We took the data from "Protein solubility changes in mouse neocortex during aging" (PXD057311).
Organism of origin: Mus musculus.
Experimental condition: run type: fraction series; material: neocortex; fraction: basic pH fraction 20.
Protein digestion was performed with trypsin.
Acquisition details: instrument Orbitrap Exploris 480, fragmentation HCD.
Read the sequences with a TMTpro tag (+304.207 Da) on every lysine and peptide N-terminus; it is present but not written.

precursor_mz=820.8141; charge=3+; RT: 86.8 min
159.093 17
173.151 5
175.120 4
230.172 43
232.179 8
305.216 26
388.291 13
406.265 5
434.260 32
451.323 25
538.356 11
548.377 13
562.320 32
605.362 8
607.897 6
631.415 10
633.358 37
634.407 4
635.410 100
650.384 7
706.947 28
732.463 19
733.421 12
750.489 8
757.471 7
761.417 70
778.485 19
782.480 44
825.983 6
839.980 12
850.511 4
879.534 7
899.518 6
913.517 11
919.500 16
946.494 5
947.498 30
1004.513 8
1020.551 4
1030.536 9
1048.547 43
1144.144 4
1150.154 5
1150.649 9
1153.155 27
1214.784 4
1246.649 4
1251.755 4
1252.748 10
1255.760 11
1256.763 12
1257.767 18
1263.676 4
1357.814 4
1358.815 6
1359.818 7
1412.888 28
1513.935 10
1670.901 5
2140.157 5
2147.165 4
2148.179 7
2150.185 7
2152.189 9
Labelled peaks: y1 +K 451.323; y2 +S 538.356; y3 +P 635.410; y4 +F 782.480; y5 +K 1214.784; y5 2+ 607.897; y7 +PT 1412.888; y7 2+ 706.947; y8 +T 1513.935; y8 2+ 757.471; y9 2+ +W 850.511; b1 +E 434.260; b2 +Q 562.320; b3 +A 633.358; b4 +Q 761.417; b5 +W 947.498; b6 +T 1048.547; b8 +PT 1246.649; b9 2+ +K 839.980; b10 2+ +F 913.517; b6-H2O 1030.536; a1 406.265; a3 605.362; a4 733.421; a5 919.500; a6 1020.551; internal-PTK 631.415; internal-TPTK 732.463; internal-PTKF 778.485; imm. W 159.093; cleaved tag 305.216
Candidate sequences:
- EQAQWTPTKFPSK - firm
Molecular formula: C95[13C]21H181N21[15N]6O30; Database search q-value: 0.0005; Protein: Centrosomal protein of 170 kDa (Cep170, Q6A065); Species: Mus musculus; Order taken from the database: P7-T8